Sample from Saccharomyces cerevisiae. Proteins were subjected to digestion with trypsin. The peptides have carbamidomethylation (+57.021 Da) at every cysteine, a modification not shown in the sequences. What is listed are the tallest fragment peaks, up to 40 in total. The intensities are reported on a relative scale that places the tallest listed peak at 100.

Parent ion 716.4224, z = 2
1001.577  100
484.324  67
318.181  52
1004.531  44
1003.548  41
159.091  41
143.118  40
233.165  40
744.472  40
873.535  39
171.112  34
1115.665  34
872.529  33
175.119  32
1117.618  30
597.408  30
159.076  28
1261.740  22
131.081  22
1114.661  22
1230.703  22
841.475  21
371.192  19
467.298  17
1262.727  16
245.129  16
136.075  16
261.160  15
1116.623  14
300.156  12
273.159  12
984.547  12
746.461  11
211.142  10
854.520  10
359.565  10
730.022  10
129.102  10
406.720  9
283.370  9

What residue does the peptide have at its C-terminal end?
Residue: arginine (R).

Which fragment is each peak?
1001.577 y8; 484.324 y4; 318.181 b3; 143.118 a2; 233.165 internal-FI-CO; 744.472 y6; 171.112 b2; 872.529 y7; 175.119 y1; 597.408 y5; 1261.740 y10; 1114.661 y9; 371.192 internal-IEQ; 467.298 y4-NH3; 261.160 internal-FI; 984.547 y8-NH3; 211.142 internal-LP

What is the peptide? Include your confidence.
AVFIEQFLPIVR
Chance of being right: 99%
Alternative assignments: none

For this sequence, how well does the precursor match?
Error +1.2 ppm vs. calculated m/z 716.4216.

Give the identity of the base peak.
Peak m/z 1001.577 -> y8: the last 8 residues (EQFLPIVR), charge 1+.